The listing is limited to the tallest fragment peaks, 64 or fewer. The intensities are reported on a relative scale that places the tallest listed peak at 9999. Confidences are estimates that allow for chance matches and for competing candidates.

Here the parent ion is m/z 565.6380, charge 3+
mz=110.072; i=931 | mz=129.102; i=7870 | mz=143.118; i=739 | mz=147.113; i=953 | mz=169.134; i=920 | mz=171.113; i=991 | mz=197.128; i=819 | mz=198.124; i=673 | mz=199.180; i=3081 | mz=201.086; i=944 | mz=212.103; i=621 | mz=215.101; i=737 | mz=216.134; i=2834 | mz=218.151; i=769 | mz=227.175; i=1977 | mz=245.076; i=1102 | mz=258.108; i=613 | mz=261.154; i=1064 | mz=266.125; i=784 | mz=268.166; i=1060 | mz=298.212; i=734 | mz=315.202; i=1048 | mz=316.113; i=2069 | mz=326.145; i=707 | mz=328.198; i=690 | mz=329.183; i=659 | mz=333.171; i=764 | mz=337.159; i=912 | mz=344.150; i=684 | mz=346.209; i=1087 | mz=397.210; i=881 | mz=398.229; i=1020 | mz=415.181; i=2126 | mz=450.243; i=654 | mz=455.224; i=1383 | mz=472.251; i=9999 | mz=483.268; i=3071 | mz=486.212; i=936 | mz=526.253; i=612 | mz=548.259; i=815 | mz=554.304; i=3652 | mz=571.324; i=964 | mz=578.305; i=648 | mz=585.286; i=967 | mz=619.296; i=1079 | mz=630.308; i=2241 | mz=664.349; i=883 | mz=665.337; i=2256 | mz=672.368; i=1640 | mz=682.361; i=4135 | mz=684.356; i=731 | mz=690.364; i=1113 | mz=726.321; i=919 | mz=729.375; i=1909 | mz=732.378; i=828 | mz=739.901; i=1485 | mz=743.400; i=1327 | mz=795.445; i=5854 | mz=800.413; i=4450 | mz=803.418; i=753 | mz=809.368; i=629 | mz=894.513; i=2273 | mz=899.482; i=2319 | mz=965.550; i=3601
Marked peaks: imm. H = 110.07 | y1-H2O = 129.10 | int AV-CO = 143.12 | y1 = 147.11 | int AV = 171.11 | b2-H2O = 198.12 | int EA = 201.09 | int VD = 215.10 | b2 = 216.13 | y2 = 218.15 | int DE = 245.08 | int HQ = 266.13 | b3 = 315.20 | int DEA = 316.11 | y3-H2O = 328.20 | y3-NH3 = 329.18 | y6-NH3++ = 333.17 | int QAH = 337.16 | y3 = 346.21 | y7++ = 398.23 | int VDEA = 415.18 | b9++ = 450.24 | y4 = 483.27 | y5 = 554.30 | b6 = 630.31 | y6-NH3 = 665.34 | y6 = 682.36 | y13++ = 690.36 | b7 = 729.38 | y14++ = 739.90 | y7 = 795.45 | b8 = 800.41 | y8 = 894.51 | b9 = 899.48 | y9 = 965.55
ID: SKVDEAVAVLQAHQAK picked at isotope +1 [90%]
Modified residues: none; Molecular formula: C73H124N22O24; Calculated mass: 1692.9159 Da; Intensity explained: 64%; Cleavages seen: 12 of 15; Neutral mass: 1693.892 Da (M+1 peak); Residues whose order the peaks leave open: S1-K2, D4-A6

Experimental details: organism=Homo sapiens. The peptides result from digestion with trypsin. Fragmentation method: HCD.